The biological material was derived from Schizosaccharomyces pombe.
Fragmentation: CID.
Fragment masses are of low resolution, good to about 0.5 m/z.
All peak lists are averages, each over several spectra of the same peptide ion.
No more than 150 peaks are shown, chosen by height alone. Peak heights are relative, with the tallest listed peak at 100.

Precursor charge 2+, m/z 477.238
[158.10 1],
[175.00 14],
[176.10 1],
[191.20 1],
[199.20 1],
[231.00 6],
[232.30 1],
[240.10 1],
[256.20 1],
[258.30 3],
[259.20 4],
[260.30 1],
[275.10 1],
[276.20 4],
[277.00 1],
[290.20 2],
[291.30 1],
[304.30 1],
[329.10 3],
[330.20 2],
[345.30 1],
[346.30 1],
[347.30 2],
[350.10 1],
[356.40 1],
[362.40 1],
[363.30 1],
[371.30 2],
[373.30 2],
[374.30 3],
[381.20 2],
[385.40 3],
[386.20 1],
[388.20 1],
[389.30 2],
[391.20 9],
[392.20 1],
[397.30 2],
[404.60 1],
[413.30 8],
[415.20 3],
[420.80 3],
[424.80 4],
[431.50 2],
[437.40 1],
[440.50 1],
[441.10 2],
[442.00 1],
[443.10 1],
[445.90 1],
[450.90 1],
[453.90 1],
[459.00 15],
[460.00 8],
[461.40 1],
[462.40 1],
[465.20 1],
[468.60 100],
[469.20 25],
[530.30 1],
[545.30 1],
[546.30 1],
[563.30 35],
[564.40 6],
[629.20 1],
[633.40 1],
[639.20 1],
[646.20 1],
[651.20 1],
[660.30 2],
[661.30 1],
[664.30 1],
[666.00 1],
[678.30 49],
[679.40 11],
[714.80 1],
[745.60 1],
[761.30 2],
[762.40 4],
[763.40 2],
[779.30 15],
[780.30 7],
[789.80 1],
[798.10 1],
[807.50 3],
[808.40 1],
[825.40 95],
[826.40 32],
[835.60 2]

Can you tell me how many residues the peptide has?
A total of 8 residues.

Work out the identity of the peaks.
y1 at 175.00 | y2 at 290.20 | y3 at 389.30 | y5 at 563.30 | y6 at 678.30 | y7 at 825.40 | y7++ at 413.30 | b2 at 276.20 | b3 at 391.20 | b7 at 779.30 | y3-H2O at 371.30 | y7-H2O at 807.50 | b2-H2O at 258.30 | b2-NH3 at 259.20 | b3-NH3 at 374.30 | b7-NH3 at 762.40 | p-H2O++ at 468.60 | p-NH3++ at 469.20 | b3 iso1 at 392.20 | y5 iso1 at 564.40 | y6 iso1 at 679.40 | b7-NH3 iso1 at 763.40 | b7 iso1 at 780.30 | y7-H2O iso1 at 808.40 | y7 iso1 at 826.40

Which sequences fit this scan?
KFDSSVDR, 0.99

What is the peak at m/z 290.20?
Ion y2 is the peak at m/z 290.20: the last 2 residues (DR), charge 1+.

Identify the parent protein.
Peptidyl-prolyl cis-trans isomerase (fkh1, O42993), residues 36 to 43.